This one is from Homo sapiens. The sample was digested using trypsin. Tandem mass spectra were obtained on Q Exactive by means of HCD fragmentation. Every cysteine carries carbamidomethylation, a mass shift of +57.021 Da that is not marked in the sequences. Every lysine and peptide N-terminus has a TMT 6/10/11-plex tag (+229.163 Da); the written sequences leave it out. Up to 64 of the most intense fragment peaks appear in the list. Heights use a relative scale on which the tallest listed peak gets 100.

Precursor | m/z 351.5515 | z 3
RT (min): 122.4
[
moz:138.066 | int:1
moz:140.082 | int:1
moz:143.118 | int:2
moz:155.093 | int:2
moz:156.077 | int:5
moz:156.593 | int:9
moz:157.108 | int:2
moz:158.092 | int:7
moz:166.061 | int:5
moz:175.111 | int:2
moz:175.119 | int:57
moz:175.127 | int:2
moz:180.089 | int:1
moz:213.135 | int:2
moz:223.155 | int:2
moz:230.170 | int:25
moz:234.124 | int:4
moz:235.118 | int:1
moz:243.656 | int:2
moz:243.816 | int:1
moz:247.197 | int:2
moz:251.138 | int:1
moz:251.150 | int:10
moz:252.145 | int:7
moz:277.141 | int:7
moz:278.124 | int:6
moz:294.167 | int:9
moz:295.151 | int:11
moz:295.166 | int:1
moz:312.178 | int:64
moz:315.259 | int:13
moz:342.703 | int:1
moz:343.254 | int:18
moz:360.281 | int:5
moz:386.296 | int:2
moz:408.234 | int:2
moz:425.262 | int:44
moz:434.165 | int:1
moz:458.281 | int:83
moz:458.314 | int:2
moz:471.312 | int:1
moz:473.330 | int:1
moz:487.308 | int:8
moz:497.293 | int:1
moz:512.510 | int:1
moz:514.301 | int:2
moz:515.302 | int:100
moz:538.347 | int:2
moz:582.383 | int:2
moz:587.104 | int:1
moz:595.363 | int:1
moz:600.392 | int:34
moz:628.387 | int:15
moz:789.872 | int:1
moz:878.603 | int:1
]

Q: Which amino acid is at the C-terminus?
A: R, that is, arginine.

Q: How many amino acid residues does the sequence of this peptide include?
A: 7 amino acid residues.

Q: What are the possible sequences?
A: LDGLIHR
Confidence in the match: very strong
Competing matches: none

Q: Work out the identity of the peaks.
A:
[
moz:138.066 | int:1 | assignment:n/a
moz:140.082 | int:1 | assignment:n/a
moz:143.118 | int:2 | assignment:n/a
moz:155.093 | int:2 | assignment:n/a
moz:156.077 | int:5 | assignment:n/a
moz:156.593 | int:9 | assignment:y2++
moz:157.108 | int:2 | assignment:y1-H2O
moz:158.092 | int:7 | assignment:y1-NH3
moz:166.061 | int:5 | assignment:n/a
moz:175.111 | int:2 | assignment:n/a
moz:175.119 | int:57 | assignment:y1
moz:175.127 | int:2 | assignment:n/a
moz:180.089 | int:1 | assignment:n/a
moz:213.135 | int:2 | assignment:y3++
moz:223.155 | int:2 | assignment:internal IH-CO
moz:230.170 | int:25 | assignment:cleaved tag
moz:234.124 | int:4 | assignment:n/a
moz:235.118 | int:1 | assignment:n/a
moz:243.656 | int:2 | assignment:n/a
moz:243.816 | int:1 | assignment:n/a
moz:247.197 | int:2 | assignment:n/a
moz:251.138 | int:1 | assignment:n/a
moz:251.150 | int:10 | assignment:internal IH
moz:252.145 | int:7 | assignment:n/a
moz:277.141 | int:7 | assignment:n/a
moz:278.124 | int:6 | assignment:n/a
moz:294.167 | int:9 | assignment:y2-H2O
moz:295.151 | int:11 | assignment:y2-NH3
moz:295.166 | int:1 | assignment:n/a
moz:312.178 | int:64 | assignment:y2
moz:315.259 | int:13 | assignment:a1
moz:342.703 | int:1 | assignment:n/a
moz:343.254 | int:18 | assignment:b1
moz:360.281 | int:5 | assignment:n/a
moz:386.296 | int:2 | assignment:n/a
moz:408.234 | int:2 | assignment:y3-NH3
moz:425.262 | int:44 | assignment:y3
moz:434.165 | int:1 | assignment:n/a
moz:458.281 | int:83 | assignment:b2
moz:458.314 | int:2 | assignment:n/a
moz:471.312 | int:1 | assignment:n/a
moz:473.330 | int:1 | assignment:n/a
moz:487.308 | int:8 | assignment:a3
moz:497.293 | int:1 | assignment:b3-H2O
moz:512.510 | int:1 | assignment:n/a
moz:514.301 | int:2 | assignment:n/a
moz:515.302 | int:100 | assignment:b3
moz:538.347 | int:2 | assignment:y4
moz:582.383 | int:2 | assignment:n/a
moz:587.104 | int:1 | assignment:n/a
moz:595.363 | int:1 | assignment:y5
moz:600.392 | int:34 | assignment:a4
moz:628.387 | int:15 | assignment:b4
moz:789.872 | int:1 | assignment:n/a
moz:878.603 | int:1 | assignment:n/a
]

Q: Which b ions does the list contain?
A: b1, b2, b3 and b4.

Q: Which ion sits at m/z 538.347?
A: At m/z 538.347 the ion is y4, which denotes the last 4 residues (LIHR), charge 1+.

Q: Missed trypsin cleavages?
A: None present.